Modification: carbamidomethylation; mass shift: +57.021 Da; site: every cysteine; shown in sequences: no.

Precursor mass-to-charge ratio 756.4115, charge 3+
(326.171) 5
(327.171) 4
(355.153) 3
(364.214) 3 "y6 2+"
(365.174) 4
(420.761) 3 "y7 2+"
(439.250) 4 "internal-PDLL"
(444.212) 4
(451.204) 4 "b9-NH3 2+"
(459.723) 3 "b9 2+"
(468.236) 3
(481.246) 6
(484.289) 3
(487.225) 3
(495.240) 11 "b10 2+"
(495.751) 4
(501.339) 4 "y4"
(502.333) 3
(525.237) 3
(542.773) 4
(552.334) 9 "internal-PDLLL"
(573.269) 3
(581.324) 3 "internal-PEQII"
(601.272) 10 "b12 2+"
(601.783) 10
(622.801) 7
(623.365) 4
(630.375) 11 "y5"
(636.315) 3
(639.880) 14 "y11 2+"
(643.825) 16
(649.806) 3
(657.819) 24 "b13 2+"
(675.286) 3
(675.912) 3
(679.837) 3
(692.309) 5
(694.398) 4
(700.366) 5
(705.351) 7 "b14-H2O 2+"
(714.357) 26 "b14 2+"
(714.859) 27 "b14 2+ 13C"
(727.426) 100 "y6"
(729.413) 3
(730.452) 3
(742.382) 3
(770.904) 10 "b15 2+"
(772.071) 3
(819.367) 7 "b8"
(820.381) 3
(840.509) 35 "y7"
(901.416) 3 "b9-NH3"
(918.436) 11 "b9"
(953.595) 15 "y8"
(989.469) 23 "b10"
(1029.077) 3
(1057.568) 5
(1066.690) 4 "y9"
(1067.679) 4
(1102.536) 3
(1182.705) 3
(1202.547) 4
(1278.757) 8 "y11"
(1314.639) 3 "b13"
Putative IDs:
  GPGDNLHQVAPDLLLPEQIIK [90%]
Theoretical neutral mass: 2266.2321 Da
Precursor error: -8.6 ppm
Intensity explained: 71%
Cleavages seen: 9 of 20
Measured neutral mass: 2266.213 Da

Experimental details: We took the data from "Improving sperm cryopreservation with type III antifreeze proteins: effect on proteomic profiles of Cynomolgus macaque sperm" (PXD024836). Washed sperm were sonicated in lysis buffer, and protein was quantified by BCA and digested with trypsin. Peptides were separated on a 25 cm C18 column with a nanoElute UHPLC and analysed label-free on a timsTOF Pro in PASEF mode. Digestion enzyme: trypsin. The mass spectrometer was timsTOF Pro.